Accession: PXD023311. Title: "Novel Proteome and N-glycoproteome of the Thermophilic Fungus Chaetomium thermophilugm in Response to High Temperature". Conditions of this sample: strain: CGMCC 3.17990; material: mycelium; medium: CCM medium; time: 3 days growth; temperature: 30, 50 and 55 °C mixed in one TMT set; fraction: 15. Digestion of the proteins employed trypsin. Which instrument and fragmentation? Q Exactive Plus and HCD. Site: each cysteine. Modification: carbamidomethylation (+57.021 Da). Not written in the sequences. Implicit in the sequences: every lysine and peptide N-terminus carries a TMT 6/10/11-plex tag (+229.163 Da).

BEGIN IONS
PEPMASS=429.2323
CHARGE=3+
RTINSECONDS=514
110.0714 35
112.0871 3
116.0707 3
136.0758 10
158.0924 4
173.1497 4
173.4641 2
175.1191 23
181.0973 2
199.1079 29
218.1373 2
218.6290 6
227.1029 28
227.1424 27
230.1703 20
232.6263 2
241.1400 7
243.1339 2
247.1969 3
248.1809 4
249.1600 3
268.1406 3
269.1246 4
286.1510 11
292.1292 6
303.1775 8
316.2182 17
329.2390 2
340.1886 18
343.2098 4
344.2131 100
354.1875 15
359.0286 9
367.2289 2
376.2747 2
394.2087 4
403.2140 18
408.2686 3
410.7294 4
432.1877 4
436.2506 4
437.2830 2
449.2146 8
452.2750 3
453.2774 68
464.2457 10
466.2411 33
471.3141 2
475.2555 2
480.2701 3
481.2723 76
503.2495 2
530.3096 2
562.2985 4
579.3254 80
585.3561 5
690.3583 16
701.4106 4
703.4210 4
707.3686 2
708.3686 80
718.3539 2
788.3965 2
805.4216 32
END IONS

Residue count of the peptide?
The peptide is 8 residues long.

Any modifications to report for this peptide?
No modifications to list.

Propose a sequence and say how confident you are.
1. NHPELYQR (0.99)

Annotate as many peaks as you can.
immonium H (110.07), immonium R-17 (112.09), immonium Y (136.08), y1-17 (158.09), y1 (175.12), internal-PE-28 (199.11), internal-PE (227.10), tag ion (230.17), b2-17^2 (232.63), b2^2 (241.14), internal-EL (243.13), y2-17 (286.15), internal-YQ (292.13), y2 (303.18), a1 (316.22), internal-PEL (340.19), b1 (344.21), b4^2 (354.19), y6-18^2 (394.21), y6^2 (403.21), b5^2 (410.73), y3-17 (449.21), a2 (453.28), b2-17 (464.25), y3 (466.24), b2 (481.27), internal-PELY (503.25), y4-17 (562.30), y4 (579.33), y5-18 (690.36), b4 (707.37), y5 (708.37), y6-17 (788.40), y6 (805.42)

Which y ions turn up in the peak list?
y1, y2, y3, y4, y5 and y6.

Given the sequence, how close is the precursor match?
Referenced to the computed m/z of 429.2332, the error is -2.1 ppm.

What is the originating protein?
Translation machinery-associated protein 22 (CTHT_0003250, G0RZK2, Chaetomium thermophilum), residues 37 to 44.